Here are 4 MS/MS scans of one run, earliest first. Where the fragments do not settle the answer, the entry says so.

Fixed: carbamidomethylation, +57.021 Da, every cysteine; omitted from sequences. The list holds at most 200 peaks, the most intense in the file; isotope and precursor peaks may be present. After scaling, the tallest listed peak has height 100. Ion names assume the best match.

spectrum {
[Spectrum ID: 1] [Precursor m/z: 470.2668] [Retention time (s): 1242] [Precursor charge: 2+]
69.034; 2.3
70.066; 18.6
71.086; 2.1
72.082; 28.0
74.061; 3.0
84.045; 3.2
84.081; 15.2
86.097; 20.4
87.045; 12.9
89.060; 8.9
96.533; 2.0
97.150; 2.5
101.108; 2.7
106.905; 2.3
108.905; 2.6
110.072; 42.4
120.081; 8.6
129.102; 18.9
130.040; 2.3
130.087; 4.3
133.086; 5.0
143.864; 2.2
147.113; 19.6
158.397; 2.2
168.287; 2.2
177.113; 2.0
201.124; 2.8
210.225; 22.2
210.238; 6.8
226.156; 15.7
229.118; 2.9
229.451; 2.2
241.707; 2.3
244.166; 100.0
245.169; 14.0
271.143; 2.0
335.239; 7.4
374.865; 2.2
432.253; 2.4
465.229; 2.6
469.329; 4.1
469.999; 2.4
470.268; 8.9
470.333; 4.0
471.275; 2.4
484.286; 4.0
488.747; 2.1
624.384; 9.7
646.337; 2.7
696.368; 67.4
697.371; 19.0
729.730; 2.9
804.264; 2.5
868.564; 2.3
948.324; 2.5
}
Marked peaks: 70.066 (immonium P) | 72.082 (immonium V) | 84.081 (immonium K-NH3) | 86.097 (immonium L/I) | 101.108 (immonium K) | 129.102 (y1-H2O) | 130.087 (y1-NH3) | 147.113 (y1) | 226.156 (y2-H2O) | 244.166 (y2) | 245.169 (y2 isotope) | 470.268 (p++) | 484.286 (b4) | 696.368 (b6) | 697.371 (b6 isotope)
Match: RDVLPDPK (prob. 0.40)

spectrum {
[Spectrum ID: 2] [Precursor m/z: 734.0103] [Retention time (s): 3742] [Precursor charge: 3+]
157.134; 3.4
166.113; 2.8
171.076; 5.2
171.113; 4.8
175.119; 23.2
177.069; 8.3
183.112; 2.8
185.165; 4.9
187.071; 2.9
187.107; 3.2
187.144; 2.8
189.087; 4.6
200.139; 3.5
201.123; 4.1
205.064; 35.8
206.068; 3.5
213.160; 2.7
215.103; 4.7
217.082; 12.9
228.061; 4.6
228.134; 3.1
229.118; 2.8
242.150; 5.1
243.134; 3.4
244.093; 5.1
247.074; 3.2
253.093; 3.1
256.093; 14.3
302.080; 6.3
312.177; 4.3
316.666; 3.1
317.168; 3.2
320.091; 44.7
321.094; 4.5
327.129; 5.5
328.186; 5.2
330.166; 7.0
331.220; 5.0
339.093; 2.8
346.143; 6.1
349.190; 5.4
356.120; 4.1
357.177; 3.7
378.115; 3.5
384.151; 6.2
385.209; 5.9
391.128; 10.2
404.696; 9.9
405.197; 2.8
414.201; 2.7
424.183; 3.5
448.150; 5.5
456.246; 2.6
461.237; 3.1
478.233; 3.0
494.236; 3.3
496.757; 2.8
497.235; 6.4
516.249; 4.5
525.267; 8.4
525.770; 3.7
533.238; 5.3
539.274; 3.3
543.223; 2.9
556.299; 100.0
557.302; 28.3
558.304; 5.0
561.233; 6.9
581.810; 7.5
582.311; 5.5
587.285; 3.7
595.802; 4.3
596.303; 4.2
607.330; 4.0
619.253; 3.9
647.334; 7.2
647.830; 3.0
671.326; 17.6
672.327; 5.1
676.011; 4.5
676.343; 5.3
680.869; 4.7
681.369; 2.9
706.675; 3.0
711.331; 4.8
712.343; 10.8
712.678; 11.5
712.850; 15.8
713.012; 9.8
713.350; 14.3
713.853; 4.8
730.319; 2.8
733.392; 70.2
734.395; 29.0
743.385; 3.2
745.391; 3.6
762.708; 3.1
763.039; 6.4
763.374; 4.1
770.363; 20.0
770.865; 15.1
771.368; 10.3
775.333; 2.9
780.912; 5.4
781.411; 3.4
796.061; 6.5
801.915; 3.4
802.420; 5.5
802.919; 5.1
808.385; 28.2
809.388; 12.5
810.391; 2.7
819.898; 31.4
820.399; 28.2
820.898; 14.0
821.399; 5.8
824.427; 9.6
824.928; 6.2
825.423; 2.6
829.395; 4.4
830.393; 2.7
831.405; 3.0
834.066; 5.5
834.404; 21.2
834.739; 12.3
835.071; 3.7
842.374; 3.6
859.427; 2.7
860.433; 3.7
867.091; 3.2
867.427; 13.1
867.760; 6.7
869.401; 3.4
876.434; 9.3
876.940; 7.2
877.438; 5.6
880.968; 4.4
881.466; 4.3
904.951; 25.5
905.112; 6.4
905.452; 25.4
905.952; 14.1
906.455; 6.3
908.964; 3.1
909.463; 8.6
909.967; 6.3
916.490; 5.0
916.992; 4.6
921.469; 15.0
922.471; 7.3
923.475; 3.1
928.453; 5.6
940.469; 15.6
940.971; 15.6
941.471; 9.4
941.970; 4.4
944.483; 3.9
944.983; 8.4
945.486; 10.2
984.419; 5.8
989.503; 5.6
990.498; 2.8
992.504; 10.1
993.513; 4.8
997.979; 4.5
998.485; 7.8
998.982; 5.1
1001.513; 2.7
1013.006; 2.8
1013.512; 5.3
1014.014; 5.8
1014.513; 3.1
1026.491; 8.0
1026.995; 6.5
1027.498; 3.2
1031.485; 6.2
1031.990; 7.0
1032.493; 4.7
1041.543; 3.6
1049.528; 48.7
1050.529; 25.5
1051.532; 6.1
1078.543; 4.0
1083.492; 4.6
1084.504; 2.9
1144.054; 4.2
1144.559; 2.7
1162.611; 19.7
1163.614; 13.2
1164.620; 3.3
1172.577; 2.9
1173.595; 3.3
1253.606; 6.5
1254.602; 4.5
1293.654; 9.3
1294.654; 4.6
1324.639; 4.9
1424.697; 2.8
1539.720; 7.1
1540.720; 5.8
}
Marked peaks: -
Match: unknown

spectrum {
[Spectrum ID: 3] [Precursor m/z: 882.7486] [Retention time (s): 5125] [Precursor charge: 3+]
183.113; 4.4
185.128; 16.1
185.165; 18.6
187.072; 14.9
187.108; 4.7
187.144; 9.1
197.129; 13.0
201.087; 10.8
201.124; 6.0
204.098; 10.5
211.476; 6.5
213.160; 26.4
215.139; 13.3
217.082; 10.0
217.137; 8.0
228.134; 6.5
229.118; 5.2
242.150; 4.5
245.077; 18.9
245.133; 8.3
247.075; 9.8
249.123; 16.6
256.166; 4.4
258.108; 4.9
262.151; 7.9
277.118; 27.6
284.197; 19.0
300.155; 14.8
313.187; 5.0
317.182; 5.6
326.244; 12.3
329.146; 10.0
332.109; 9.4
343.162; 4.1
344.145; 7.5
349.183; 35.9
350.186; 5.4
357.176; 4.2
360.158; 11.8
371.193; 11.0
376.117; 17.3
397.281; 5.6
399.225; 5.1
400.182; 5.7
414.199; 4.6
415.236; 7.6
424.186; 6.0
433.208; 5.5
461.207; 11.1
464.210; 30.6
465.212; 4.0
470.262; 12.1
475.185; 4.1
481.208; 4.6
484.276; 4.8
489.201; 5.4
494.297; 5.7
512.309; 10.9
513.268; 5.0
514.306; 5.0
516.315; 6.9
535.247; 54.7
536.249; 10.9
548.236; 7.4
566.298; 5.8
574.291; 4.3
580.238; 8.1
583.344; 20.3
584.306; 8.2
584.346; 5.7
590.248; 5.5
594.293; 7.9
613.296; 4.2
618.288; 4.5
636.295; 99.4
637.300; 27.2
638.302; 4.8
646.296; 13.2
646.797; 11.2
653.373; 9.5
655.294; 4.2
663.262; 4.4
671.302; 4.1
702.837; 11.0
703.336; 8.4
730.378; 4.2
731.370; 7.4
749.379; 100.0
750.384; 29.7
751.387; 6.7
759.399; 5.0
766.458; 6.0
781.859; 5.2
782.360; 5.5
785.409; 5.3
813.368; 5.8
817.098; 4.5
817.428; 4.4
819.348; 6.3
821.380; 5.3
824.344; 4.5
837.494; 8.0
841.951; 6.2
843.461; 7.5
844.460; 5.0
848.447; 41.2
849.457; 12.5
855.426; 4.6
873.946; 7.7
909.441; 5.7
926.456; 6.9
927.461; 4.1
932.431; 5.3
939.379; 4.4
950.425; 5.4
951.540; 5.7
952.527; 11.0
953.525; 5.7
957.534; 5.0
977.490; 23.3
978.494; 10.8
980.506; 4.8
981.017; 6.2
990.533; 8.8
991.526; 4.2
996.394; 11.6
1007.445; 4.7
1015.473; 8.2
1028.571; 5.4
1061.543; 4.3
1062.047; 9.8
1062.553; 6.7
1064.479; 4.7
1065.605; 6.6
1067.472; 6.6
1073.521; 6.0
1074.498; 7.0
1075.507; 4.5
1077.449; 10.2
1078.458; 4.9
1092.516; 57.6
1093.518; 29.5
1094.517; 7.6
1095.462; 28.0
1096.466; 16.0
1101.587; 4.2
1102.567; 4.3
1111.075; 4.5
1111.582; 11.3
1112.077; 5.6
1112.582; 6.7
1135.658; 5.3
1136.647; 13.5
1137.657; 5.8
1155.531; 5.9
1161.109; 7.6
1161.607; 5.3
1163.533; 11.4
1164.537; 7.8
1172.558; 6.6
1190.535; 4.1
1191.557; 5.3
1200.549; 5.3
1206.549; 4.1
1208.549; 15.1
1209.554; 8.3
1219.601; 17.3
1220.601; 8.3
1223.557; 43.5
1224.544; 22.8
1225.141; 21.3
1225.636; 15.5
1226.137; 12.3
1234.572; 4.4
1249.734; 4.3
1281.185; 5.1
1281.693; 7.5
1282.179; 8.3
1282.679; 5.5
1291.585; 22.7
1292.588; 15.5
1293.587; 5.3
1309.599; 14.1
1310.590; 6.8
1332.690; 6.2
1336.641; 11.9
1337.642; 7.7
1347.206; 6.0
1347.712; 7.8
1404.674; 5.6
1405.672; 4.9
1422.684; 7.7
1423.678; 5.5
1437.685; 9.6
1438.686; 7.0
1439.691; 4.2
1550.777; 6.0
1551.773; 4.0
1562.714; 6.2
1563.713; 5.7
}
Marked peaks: -
Match: no peptide assigned

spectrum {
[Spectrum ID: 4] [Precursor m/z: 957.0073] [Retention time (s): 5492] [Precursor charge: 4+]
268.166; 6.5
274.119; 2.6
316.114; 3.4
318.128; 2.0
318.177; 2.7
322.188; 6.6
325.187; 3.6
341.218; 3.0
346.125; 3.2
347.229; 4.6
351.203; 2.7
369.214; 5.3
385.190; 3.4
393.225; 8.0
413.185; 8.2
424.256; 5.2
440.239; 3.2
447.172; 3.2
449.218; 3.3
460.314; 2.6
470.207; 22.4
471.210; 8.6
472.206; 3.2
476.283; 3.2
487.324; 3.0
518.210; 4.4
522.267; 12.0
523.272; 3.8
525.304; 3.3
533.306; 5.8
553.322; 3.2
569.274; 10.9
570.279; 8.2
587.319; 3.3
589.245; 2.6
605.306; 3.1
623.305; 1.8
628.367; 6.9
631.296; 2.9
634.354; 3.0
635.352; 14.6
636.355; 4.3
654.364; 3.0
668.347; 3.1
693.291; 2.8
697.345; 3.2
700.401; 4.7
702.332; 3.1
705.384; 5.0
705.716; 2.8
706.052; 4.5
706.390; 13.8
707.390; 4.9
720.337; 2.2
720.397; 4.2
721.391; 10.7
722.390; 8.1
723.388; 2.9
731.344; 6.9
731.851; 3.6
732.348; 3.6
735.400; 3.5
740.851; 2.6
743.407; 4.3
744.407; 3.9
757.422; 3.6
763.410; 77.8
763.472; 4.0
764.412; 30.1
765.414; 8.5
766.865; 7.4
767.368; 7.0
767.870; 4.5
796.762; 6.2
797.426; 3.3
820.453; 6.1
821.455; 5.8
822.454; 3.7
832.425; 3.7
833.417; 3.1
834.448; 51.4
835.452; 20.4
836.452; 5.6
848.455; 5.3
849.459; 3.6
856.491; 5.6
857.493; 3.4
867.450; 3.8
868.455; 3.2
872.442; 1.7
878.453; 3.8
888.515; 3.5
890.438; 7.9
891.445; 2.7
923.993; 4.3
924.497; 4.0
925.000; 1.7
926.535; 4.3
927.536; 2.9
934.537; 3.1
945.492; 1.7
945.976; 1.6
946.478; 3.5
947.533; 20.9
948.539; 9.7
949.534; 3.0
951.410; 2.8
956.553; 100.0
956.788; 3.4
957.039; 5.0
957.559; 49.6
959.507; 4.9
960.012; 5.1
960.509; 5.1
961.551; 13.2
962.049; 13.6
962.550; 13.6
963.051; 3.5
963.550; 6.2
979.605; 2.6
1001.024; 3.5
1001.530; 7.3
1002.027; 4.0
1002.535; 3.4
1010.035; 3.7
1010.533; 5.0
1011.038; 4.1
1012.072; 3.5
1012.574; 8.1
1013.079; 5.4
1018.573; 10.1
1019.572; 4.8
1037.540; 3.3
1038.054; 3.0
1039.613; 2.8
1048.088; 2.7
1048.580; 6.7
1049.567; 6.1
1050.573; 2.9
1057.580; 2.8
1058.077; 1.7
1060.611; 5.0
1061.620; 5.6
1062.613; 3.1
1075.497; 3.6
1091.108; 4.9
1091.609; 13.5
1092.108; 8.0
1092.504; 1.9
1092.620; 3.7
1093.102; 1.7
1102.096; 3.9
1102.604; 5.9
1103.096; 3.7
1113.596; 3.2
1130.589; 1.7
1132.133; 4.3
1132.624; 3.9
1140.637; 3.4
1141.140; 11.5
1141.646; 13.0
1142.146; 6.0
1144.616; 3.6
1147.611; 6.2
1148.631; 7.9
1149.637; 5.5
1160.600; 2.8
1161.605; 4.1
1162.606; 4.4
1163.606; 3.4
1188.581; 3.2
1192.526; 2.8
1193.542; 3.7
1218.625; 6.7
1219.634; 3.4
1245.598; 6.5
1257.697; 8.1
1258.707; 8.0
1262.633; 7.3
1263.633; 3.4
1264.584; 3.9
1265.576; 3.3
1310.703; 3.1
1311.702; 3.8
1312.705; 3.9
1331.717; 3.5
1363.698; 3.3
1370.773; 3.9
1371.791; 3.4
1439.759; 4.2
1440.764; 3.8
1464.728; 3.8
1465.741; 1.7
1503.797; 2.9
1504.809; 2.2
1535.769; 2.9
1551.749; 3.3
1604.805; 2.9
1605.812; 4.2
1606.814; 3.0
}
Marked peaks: -
Match: no reliable match

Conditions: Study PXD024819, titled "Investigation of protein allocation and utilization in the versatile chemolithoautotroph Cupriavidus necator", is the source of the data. Sample source (organism): Cupriavidus necator H16. Experimental condition: strain: H16 (DSM 428); genome: GCA_000009285.2; material: whole cells; setting: chemostat steady state; medium: minimal medium, ammonium limitation (fructose carbon source); dilution rate: 0.20 per hour. For digestion, trypsin was used. Fragmentation was carried out by HCD, with Q Exactive HF as the instrument.